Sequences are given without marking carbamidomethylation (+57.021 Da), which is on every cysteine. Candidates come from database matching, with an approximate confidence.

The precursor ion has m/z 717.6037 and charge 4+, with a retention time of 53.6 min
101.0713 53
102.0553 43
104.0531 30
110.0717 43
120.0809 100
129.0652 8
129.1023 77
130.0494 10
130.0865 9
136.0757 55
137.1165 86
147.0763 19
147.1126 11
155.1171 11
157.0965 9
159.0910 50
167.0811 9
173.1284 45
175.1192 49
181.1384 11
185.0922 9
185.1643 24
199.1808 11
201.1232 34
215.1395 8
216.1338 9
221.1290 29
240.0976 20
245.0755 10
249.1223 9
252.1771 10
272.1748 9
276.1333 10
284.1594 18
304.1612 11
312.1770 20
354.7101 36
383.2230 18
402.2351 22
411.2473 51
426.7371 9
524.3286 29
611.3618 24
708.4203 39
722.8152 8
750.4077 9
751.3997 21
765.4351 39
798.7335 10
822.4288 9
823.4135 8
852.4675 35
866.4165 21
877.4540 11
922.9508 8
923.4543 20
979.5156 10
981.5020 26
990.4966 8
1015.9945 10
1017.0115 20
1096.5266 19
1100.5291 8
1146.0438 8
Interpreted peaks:
ion	m/z
y1 +R	175.1192
y2 +H	312.1770
y3 +V	411.2473
y4 +I	524.3286
y5 +S	611.3618
y6 +P	708.4203
y6++	354.7101
y7 +G	765.4351
y7++	383.2230
y8 +S	852.4675
y8++	426.7371
y9 +E	981.5020
y10 +D	1096.5266
y15++	866.4165
y16++ +I	922.9508
y17++ +W	1015.9945
b2 +LS	201.1232
b3-H2O	284.1594
a2	173.1284
internal PS-CO	157.0965
internal PS-H2O	167.0811
internal PS	185.0922
internal SK	216.1338
internal TF-CO	221.1290
internal DE	245.0755
internal TF	249.1223
internal FQ	276.1333
immonium Q	101.0713
immonium E	102.0553
immonium M	104.0531
immonium H	110.0717
immonium F	120.0809
immonium Y	136.0757
immonium W	159.0910
y16++ M+1	923.4543
Best candidate: LSTFQQMWISKQEYDESGPSIVHR at M+1
Reliability: 90%
Modified residues: none
Elemental formula: C127H192N34O40S
Calculated monoisotopic mass: 2865.3756 Da
Share of listed intensity explained: 68%
Bond coverage: 14 of 23
Residues whose order the peaks leave open: L1-S2, T3-M7, S10-Y14

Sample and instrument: Source species: Homo sapiens. Conditions of this sample: strain: MCF-7; material: cell lysate; method: SILAC, Q Exactive; silac pair: MCF-7 vs MCF-7 control. Ions fragmented via HCD.